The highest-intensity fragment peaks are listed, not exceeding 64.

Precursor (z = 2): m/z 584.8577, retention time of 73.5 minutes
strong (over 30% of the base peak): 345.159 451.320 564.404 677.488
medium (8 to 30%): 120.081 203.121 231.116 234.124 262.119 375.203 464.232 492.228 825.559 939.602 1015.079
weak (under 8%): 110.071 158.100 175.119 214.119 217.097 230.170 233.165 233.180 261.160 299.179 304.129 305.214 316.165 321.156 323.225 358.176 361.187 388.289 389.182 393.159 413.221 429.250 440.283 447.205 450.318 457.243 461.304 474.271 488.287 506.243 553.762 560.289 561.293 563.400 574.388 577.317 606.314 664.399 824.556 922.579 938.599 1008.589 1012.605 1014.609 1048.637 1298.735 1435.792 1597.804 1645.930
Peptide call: MVNFLLK[TMTpro]
Conf.: very likely
Chemical formula: C49[13C]7H94N10[15N]2O12S
Intensity explained: 77%
Fragment ions: imm. F = 120.08; a2+ = 203.12; internal-VN = 214.12; b2+ = 231.12; internal-FL-CO = 233.17; internal-NF-CO = 234.12; internal-FL = 261.16; internal-NF = 262.12; cleaved tag = 305.21; b3+ = 345.16; internal-VNF = 361.19; internal-NFL = 375.20; y1+ = 451.32; a4+ = 464.23; internal-VNFL = 474.27; internal-NFLL = 488.29; b4+ = 492.23; y2+ = 564.40; y3+ = 677.49; y4+ = 824.56; y5+ = 938.60

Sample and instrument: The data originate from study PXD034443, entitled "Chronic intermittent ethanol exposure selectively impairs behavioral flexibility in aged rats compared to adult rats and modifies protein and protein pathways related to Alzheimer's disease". This one is from Rattus norvegicus. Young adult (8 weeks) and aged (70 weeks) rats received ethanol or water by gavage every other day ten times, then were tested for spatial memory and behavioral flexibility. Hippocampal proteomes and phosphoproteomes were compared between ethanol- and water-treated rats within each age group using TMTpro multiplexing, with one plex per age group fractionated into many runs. Recorded for this sample: material: hippocampus; time: young adult (8 weeks old at start); tmt mix: ethanol gavage and water gavage rats; fraction: 19. The protein sample was treated with trypsin for digestion. MS instrument: Q Exactive HF.